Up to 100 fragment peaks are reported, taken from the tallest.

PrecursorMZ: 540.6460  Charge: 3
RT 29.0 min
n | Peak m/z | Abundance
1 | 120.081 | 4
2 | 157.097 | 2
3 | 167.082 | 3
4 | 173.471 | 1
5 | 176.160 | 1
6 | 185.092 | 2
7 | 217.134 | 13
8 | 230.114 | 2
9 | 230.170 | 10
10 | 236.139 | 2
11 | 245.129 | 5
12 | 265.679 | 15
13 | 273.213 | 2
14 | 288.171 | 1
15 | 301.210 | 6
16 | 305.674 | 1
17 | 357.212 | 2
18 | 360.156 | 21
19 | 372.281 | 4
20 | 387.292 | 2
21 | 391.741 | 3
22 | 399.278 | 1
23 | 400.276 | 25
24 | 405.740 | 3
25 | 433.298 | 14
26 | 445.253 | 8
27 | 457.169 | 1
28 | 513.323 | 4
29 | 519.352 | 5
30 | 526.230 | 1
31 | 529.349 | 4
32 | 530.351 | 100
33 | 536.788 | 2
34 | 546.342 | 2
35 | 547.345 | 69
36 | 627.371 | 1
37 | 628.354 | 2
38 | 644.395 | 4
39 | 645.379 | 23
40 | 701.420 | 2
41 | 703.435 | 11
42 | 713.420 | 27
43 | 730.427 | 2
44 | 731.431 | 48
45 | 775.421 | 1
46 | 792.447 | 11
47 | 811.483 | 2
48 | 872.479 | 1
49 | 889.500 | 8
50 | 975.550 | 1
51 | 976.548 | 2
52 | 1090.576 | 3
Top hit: unknown

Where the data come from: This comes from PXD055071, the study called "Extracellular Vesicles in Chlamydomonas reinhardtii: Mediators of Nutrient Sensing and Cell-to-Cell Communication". Sample from Chlamydomonas reinhardtii. enzyme=trypsin. Instrument used: Orbitrap Fusion. Fragmentation used: HCD.